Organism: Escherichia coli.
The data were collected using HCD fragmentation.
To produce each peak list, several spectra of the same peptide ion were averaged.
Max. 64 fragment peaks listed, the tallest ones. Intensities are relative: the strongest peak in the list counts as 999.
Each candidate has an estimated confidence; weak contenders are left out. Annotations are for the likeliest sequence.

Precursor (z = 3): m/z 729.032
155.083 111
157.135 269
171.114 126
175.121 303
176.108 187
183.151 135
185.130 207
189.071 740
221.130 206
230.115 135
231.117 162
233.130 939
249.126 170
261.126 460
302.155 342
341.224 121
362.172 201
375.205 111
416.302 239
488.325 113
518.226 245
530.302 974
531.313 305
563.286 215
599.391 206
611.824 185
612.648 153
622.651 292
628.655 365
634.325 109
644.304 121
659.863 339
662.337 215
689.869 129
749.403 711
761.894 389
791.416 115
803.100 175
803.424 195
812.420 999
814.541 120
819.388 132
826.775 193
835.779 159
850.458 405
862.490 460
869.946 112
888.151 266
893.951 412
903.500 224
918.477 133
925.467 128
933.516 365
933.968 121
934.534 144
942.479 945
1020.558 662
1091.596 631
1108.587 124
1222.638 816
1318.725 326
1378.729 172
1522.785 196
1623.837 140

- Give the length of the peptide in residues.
  21 residues.

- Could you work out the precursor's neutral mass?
  In daltons, 2184.074, from (m/z − 1.00728) × 3.

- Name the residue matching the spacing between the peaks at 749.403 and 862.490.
  A residue mass of 113.084, that of leucine or isoleucine (L/I), matches the observed gap of 113.087.

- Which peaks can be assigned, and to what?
  int. AL-CO at 157.14, int. GL at 171.11, y1 at 175.12, int. AL at 185.13, b2 at 189.07, int. ASA at 230.12, int. VM at 231.12, int. PY-CO at 233.13, int. PY at 261.13, b3 at 302.16, int. PYT at 362.17, y6++ at 375.21, y3 at 416.30, y11++ at 611.82, y18+++ at 628.66, y13++ at 689.87, y6 at 749.40, y15++ at 761.89, y16++ at 812.42, y7 at 862.49, y17++ at 893.95, y18-NH3++ at 933.97, y18++ at 942.48, y9 at 1020.56, y10 at 1091.60, y11 at 1222.64, y13 at 1378.73, y15 at 1522.79, y16 at 1623.84

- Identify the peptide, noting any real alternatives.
  MGLPYTGSGVMASALSMDKLR 0.99